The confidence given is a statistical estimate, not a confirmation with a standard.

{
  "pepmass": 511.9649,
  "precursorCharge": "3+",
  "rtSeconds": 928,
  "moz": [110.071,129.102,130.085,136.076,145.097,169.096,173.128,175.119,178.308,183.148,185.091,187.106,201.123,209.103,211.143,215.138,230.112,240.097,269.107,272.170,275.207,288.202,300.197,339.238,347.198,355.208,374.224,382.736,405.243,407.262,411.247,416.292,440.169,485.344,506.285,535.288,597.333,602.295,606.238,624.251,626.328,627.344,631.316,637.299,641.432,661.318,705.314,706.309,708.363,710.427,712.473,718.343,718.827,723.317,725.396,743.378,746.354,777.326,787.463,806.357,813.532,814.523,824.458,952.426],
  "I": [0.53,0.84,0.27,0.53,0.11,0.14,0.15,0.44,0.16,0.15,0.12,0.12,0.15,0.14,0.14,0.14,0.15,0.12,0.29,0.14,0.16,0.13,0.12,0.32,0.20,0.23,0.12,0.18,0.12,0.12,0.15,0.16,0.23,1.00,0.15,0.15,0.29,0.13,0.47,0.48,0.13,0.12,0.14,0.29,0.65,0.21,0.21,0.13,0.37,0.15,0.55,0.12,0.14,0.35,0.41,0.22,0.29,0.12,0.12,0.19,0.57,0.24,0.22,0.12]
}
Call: no peptide assigned
Measured neutral mass: 1532.873 Da

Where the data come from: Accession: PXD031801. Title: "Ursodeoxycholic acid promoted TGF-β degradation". Species sampled: Mus musculus. Peptides were generated by digestion with trypsin. Recorded with HCD fragmentation (instrument: Orbitrap Fusion Lumos).